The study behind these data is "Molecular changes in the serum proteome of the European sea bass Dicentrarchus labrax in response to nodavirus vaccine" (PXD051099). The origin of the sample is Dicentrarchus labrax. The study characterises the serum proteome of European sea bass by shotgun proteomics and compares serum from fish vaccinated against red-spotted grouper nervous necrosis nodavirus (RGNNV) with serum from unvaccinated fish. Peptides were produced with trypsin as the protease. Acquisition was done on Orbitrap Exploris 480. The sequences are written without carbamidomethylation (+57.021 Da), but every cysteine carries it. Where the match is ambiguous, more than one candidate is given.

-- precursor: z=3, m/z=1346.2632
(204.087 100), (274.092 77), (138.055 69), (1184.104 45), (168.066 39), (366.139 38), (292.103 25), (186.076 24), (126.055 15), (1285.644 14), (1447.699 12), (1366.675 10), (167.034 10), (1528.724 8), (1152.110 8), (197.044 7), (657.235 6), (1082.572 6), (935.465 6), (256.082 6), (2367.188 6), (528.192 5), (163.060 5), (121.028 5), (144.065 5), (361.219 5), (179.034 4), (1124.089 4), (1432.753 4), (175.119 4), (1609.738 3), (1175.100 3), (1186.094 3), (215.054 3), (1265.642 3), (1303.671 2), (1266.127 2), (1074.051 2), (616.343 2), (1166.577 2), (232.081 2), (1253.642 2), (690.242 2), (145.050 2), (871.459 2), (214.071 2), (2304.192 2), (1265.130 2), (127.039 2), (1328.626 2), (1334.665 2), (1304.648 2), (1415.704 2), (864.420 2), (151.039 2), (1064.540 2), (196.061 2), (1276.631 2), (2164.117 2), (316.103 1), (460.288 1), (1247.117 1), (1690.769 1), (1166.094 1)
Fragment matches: 175.12 (y1+ +R); 361.22 (y3+ +SV); 460.29 (y4+ +V); 616.34 (b5+); 864.42 (b7+ +TM(ox)); 935.47 (b8+ +A); 1303.67 (b12+); 138.06 (ox HexNAc fragment); 144.07 (ox HexNAc fragment); 168.07 (ox HexNAc-2H2O); 186.08 (ox HexNAc-H2O); 204.09 (ox HexNAc); 274.09 (ox NeuAc-H2O); 292.10 (ox NeuAc); 366.14 (ox HexHexNAc); 528.19 (ox Hex2HexNAc); 657.24 (ox HexHexNAcNeuAc); 1082.57 (Y0++); 1184.10 (Y1++); 1366.68 (Y3++); 1447.70 (Y4++); 1528.72 (Y5++); 2164.12 (Y0+); 2367.19 (Y1+)
Sequence: KTLSWTM(ox)APSALGVMN(HexNAc3Hex6NeuAc1)VSVR
Conf.: good
Close rivals: -
Mods: oxidation on M7 and an N-glycan of composition HexNAc3Hex6NeuAc1 on N16; Molecular formula: C165H274N30O81S2; Theoretical neutral mass: 4035.7685 Da; Precursor mass error: -0.2 ppm; Explained intensity: 78%; Bond coverage: 7 of 19; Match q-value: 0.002; Residues whose order the peaks leave open: K1-W5, T6-M7, P9-L12, G13-N16, S18-V19